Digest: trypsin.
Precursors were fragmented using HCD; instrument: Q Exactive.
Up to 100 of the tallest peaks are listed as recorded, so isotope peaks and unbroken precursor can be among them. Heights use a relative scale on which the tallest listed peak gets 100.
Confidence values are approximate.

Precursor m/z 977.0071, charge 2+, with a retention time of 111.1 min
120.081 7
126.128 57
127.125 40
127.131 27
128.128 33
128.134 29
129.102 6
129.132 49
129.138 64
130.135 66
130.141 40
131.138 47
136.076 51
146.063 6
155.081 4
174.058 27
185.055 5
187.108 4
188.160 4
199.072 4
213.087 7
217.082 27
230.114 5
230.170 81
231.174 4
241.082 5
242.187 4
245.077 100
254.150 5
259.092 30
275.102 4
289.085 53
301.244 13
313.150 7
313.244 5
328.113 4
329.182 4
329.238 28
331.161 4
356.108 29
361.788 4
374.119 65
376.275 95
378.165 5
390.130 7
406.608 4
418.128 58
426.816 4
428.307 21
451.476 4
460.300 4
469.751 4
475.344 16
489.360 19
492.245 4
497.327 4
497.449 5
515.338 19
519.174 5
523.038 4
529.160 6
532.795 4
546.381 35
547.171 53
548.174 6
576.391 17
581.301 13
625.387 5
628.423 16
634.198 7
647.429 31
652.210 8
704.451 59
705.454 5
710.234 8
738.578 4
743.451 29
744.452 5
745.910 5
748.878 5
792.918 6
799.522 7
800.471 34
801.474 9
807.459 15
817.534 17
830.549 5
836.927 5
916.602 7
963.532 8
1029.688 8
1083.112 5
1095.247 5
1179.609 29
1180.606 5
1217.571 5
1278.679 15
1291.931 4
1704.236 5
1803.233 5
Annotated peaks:
126.128: reporter
127.125: reporter
127.131: reporter
128.128: reporter
128.134: reporter
129.132: reporter
129.138: reporter
130.135: reporter
130.141: reporter
131.138: reporter
136.076: immonium Y
146.063: a1
174.058: b1
230.170: tag ion
231.174: tag ion M+1
289.085: b2
329.182: internal LGTG
356.108: internal DEE-H2O
374.119: internal DEE
376.275: y1
378.165: internal YDV
390.130: a3
418.128: b3
489.360: y2
519.174: a4
529.160: b4-H2O
546.381: y3
547.171: b4
548.174: b4 M+1
647.429: y4
704.451: y5
705.454: y5 M+1
710.234: b5
799.522: y6-H2O
817.534: y6
916.602: y7
1029.688: y8
Candidate: (ac)-MDEEYDVIVLGTGLK(tmt)
Match confidence: 0.99
Also possible: none
Formula: C84[13C]4H142N17[15N]O29S
Precursor error: -1.0 ppm
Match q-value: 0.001
Observed mass: 1952.000 Da